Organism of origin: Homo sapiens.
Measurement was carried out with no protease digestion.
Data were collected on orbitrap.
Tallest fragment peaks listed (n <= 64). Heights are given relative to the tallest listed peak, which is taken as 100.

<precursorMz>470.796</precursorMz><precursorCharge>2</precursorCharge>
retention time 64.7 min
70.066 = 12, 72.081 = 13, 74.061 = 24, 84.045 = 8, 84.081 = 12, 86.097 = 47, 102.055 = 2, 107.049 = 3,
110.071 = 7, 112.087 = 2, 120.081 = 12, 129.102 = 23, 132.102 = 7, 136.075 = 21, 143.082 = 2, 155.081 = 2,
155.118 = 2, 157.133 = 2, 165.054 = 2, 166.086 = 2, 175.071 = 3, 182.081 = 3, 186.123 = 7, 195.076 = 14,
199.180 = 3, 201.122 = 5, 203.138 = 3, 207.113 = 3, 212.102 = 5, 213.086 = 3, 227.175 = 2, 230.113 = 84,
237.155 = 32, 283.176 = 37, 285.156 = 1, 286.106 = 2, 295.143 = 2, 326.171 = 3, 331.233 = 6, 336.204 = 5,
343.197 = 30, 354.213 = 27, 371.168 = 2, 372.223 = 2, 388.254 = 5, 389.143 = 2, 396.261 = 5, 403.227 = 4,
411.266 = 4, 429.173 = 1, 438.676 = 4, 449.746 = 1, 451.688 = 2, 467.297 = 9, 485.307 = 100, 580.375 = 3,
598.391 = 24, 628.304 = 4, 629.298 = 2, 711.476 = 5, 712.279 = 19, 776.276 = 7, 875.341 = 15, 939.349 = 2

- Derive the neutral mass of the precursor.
  The value is 939.577 Da, the product of (m/z − 1.00728) and 2.

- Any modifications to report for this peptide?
  No modifications to list.

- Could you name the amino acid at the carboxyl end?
  L/I (leucine or isoleucine).

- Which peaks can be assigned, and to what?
  132.102	y1 +L
203.138	y2 +A
331.233	y3 +K
388.254	y4 +G
485.307	y5 +P
598.391	y6 +I
711.476	y7 +I
230.113	b2 +TQ
343.197	b3 +I
212.102	b2-18
213.086	b2-17
326.171	b3-17
74.061	a1
155.081	int PG
186.123	int GK
199.180	int II-28
227.175	int II
283.176	int PGK
354.213	int PGKA
396.261	int IPGK
70.066	imm(P)
84.045	imm(Q-17)
84.081	imm(K-17)
86.097	imm(L/I)

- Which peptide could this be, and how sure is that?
  1. TQIIPGKAL, probability 99%

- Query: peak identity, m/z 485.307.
  m/z 485.307, ion y5, the last 5 residues (PGKAL), charge 1+.

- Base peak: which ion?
  Peak at m/z 485.307, assigned y5: the last 5 residues (PGKAL), charge 1+.

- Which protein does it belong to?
  Lysine-specific demethylase 3A (KDM3A, Q9Y4C1), residues 723 to 731.

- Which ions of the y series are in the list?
  y1, y2, y3, y4, y5, y6 and y7.